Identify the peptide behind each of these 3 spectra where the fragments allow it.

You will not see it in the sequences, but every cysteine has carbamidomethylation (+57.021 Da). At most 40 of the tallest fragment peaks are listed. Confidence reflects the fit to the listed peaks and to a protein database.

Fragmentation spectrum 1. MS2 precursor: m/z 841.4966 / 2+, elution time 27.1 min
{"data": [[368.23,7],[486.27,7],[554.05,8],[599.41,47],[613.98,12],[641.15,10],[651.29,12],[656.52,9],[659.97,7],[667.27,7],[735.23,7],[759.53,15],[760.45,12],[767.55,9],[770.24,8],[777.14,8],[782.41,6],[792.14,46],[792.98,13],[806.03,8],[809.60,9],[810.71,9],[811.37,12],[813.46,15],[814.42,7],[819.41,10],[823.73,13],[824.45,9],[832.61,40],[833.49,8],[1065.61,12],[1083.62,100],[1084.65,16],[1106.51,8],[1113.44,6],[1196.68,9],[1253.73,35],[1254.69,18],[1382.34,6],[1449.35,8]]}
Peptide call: VSNKGLPAPIEKTISK
How sure: 90%
Elemental formula: C75H132N20O23
Precursor error: +0.7 ppm
Protein's organism: Homo sapiens
Precursor neutral mass: 1680.979 Da
Fragment ions: 1083.62 y10 | 1196.68 y11 | 1253.73 y12 | 792.14 y15++ | 486.27 b5 | 599.41 b6 | 767.55 b8 | 1106.51 b11 | 554.05 b11++ | 1065.61 y10-H2O | 832.61 precursor-H2O++ | 1084.65 y10 iso1 | 1254.69 y12 iso1

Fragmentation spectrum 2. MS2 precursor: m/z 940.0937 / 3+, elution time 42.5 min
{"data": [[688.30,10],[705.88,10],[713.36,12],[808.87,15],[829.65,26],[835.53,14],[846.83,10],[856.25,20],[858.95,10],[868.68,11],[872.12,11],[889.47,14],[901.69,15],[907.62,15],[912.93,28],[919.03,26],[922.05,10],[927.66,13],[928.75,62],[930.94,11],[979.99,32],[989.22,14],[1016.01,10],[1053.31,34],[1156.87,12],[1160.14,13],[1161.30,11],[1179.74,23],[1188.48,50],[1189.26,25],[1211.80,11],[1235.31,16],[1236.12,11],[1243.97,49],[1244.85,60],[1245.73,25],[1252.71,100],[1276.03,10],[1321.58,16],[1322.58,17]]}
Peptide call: no peptide assigned
Precursor neutral mass: 2817.259 Da

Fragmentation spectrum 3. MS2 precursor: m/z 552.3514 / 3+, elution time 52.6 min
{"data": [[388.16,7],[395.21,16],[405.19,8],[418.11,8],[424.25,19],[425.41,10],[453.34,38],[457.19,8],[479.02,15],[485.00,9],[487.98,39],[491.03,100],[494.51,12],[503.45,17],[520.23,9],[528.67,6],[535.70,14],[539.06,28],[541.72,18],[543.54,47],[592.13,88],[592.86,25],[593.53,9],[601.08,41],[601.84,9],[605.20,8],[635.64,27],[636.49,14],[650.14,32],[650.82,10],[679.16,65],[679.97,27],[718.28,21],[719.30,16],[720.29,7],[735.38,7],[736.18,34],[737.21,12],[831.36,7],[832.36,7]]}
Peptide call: KVIVIPVGIGPHANLK
How sure: 35%
Other possibilities: another sequence or form, 65%
Precursor neutral mass: 1654.032 Da
Fragment ions: 679.16 y6 | 736.18 y7 | 453.34 y9++ | 650.14 b6 | 718.28 y7-H2O | 679.97 y6 iso1 | 737.21 y7 iso1

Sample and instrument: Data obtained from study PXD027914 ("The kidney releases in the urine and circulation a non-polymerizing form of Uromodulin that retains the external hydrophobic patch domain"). Derived from Homo sapiens. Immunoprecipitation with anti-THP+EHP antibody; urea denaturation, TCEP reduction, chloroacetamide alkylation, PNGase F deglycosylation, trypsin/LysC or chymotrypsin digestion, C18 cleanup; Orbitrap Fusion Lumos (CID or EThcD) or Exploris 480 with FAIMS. Sample details: method: Orbitrap Fusion Lumos, trypsin digest, CID. Cleaved with trypsin. Peptide fragmentation: CID. Fragments were measured at unit resolution, so match them within 0.5 m/z.